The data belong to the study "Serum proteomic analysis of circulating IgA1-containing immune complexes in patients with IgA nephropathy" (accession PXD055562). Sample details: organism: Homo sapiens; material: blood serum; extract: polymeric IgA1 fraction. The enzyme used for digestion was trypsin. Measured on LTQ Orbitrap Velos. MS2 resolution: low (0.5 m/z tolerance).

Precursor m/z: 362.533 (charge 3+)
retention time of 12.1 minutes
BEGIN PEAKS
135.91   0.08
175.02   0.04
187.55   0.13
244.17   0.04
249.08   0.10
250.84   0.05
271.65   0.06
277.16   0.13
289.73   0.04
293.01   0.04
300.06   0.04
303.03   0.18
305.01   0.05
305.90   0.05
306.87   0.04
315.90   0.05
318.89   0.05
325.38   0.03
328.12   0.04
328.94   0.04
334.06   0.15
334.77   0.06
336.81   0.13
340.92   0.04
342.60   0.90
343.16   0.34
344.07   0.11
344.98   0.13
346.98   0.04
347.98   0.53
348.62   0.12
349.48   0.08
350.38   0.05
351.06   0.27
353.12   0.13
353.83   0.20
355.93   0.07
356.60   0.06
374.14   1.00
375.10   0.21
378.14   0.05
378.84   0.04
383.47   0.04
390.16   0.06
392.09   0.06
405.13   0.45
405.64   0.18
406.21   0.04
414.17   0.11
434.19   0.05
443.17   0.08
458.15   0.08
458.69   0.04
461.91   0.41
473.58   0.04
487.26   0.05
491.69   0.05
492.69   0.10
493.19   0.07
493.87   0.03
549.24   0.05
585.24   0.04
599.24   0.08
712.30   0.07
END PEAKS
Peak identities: {"175.02": "y1 +R", "303.03": "y2 +Q", "374.14": "y3 +A", "187.55": "y3^2+", "487.26": "y4 +I", "244.17": "y4^2+", "336.81": "y6^2+ +QG", "405.13": "y7^2+ +H", "461.91": "y8^2+ +L", "277.16": "b2 +YL", "414.17": "b3 +H", "599.24": "b5 +QG", "712.30": "b6 +I", "249.08": "a2", "135.91": "Y immonium", "375.10": "y3 13C"}
Suggested sequence: YLHQGIAQR
Reliability: 99%
Modified residues: none | Molecular formula: C48H76N16O13 | Share of listed intensity explained: 39% | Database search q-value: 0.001 | Neutral mass: 1084.577 Da | Peptide ends: one end was not made by the enzyme